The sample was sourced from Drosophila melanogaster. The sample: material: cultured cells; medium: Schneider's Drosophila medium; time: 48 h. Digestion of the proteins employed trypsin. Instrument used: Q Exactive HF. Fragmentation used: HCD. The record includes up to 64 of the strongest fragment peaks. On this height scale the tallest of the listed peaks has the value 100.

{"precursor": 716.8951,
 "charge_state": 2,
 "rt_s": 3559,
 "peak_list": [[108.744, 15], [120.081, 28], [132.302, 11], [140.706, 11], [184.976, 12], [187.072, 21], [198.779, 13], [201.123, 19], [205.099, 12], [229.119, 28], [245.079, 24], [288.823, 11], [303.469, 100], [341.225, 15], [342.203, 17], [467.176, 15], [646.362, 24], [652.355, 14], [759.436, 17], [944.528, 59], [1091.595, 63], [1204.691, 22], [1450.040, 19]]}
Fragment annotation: 646.362: y5, 759.436: y6, 944.528: y8, 1091.595: y9, 1204.691: y10, 229.119: b2, 342.203: b3, 201.123: a2, 205.099: internal FG, 120.081: immonium F
Match: DILFGQIETLQR
Reliability: highly likely
Not ruled out: n/a
Modified residues: none; Chemical formula: C64H105N17O20; Theoretical neutral mass: 1431.7722 Da; Share of listed intensity explained: 51%; Protein's organism: Drosophila melanogaster